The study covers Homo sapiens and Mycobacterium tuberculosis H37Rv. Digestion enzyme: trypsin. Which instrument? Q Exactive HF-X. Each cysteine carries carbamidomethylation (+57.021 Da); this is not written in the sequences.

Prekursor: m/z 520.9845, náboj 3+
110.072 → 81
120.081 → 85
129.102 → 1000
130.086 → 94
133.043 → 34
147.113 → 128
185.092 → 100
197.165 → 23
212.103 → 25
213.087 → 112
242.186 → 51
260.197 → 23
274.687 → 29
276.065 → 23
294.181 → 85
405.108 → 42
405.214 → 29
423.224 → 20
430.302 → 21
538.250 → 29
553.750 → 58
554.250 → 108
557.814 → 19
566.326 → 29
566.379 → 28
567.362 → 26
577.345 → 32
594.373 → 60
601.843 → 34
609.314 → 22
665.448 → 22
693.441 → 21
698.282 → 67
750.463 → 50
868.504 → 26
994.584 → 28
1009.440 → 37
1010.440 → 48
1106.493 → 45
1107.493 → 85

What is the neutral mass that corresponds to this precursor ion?
1559.932 Da, from (m/z − 1.00728) × 3.

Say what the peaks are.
{"147.113": "y1 +K", "260.197": "y2 +L", "430.302": "y4 +AV", "567.362": "y5 +H", "868.504": "y8 +GPF", "594.373": "b5", "693.441": "b6 +V", "750.463": "b7 +G", "994.584": "b9 +PF", "566.326": "b10++ +H", "601.843": "b11++ +A", "129.102": "y1-H2O", "130.086": "y1-NH3", "242.186": "y2-H2O", "577.345": "b5-NH3", "557.814": "b10-NH3++", "566.379": "a5", "665.448": "a6", "110.072": "Imm-H", "120.081": "Imm-F"}

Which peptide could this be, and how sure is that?
QVRPIVGPFHAVLK, probability 0.99